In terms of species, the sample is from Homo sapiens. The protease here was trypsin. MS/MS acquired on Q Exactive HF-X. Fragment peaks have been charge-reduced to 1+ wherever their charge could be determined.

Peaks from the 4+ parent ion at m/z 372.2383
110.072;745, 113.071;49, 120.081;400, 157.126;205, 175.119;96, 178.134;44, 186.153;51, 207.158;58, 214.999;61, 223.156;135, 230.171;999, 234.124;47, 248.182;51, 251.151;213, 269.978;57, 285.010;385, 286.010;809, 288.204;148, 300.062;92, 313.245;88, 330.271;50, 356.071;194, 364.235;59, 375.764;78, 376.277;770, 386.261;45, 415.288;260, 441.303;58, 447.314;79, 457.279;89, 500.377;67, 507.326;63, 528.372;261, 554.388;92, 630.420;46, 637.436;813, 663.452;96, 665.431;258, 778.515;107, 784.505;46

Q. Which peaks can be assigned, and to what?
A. {"y(1) +K(tmt)": 376.28, "y(2) +A": 447.31, "b(2) +GK(tmt)": 415.29, "b(3) +L": 528.37, "b(4) +H": 665.43, "b(5) +I": 778.52, "a(3)": 500.38, "a(4)": 637.44, "int LHI": 364.24, "imm H": 110.07, "imm F": 120.08, "whole tag": 230.17}

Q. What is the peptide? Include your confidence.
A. GK(tmt)LHIFNAK(tmt)
Estimated confidence: confident, 99%

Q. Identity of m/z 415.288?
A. For m/z 415.288, the assignment is b(2): the first 2 residues (GK), charge 1+.

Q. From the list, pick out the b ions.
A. b2, b3, b4 and b5.